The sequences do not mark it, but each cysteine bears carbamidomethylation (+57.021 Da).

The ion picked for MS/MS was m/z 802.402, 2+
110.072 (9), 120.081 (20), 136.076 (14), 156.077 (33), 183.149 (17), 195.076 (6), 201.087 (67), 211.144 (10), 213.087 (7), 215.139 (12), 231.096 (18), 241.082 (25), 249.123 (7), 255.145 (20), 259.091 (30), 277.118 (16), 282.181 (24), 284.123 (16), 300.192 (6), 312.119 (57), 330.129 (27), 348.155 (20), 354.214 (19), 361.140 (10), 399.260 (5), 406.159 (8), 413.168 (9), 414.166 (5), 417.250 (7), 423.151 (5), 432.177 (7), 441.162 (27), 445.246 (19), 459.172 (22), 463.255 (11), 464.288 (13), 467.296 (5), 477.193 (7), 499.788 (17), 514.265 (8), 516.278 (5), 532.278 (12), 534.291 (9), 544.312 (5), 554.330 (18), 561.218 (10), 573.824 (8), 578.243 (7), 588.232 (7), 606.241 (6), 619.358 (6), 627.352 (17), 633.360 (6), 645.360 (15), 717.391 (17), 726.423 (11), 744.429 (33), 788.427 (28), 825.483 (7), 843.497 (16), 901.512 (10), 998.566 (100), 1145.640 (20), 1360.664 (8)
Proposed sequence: EEAEFPIAYSIVVH
Certainty: 0.99
Elemental formula: C75H110N16O23
Matched intensity: 75%
Protein match: Beta-1,3-galactosyl-O-glycosyl-glycoprotein beta-1,6-N-acetylglucosaminyltransferase (GCNT1, Q02742)
Matched peaks: 156.077 -> y1 | 255.145 -> y2 | 354.214 -> y3 | 467.296 -> y4 | 554.330 -> y5 | 717.391 -> y6 | 788.427 -> y7 | 901.512 -> y8 | 998.566 -> y9 | 499.788 -> y9++ | 1145.640 -> y10 | 259.091 -> b2 | 330.129 -> b3 | 459.172 -> b4 | 606.241 -> b5 | 241.082 -> b2-H2O | 312.119 -> b3-H2O | 441.162 -> b4-H2O | 588.232 -> b5-H2O | 231.096 -> a2 | 578.243 -> a5 | 183.149 -> internal-PI-CO | 201.087 -> internal-EA | 211.144 -> internal-PI | 249.123 -> internal-EF-CO | 277.118 -> internal-EF | 282.181 -> internal-PIA | 300.192 -> internal-SIV | 348.155 -> internal-AEF | 399.260 -> internal-SIVV | 445.246 -> internal-PIAY | 463.255 -> internal-YSIV | 532.278 -> internal-PIAYS | 645.360 -> internal-PIAYSI | 110.072 -> imm(H) | 120.081 -> imm(F) | 136.076 -> imm(Y)

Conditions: The origin of the sample is Homo sapiens. These are HCD spectra.